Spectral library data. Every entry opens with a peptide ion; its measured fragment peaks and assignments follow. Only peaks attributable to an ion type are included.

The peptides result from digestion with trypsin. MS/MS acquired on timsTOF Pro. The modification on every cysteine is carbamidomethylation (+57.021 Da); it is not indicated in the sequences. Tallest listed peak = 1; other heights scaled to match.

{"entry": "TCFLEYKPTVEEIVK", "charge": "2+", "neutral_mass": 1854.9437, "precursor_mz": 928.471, "mass_to_charge": [246.18,262.08,409.15,623.28,633.27,651.28,669.34,749.34,749.84,805.88,814.33,914.51,919.97,1021.49,1042.61,1239.60], "int": [0.18,0.20,0.42,0.19,0.24,0.56,0.24,0.41,0.52,0.22,0.22,1.00,0.24,0.14,0.56,0.14], "assignment": ["y2","b2","b3","a5","b5-18","b5","int. PTVEEI","b12^2","b12^2+i","b13^2","b6","y8","precursor-17^2","b8-18","y9","b10"]}
Match probability: 99%

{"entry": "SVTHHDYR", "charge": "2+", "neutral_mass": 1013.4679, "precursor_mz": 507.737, "mass_to_charge": [288.15,338.19,407.21,425.22,453.21,455.21,573.24,590.26,677.29,710.30,727.31,810.35,828.38,840.37], "int": [0.10,0.44,0.17,0.10,0.26,0.08,0.08,1.00,0.33,0.10,0.56,0.07,0.15,0.09], "assignment": ["b3","y2","b4-18","b4","y3","y7-18^2","y4-17","y4","b6","y5-17","y5","y6-18","y6","b7"]}
Match probability: 99%

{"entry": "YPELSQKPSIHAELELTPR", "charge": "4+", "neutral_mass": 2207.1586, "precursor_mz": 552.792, "mass_to_charge": [272.17,373.22,435.23,486.30,524.28,533.28,555.27,572.31,589.82,597.33,615.34,640.84,682.37,728.42,740.87,853.44,857.47,928.50,1065.56,1178.64,1362.72], "int": [0.21,0.29,0.28,1.00,0.13,0.42,0.21,0.12,0.16,0.16,0.93,0.23,0.31,0.58,0.21,0.11,0.71,0.23,0.13,0.12,0.19], "assignment": ["y2","y3","int. PSIH","y4","y9-18^2","y9^2","int. PELSQ","b10^2","y10^2","y5-18","y5","b11^2","y18^3","y6","b13^2","y15^2","y7","y8","y9","y10","y12"]}
Match probability: 99%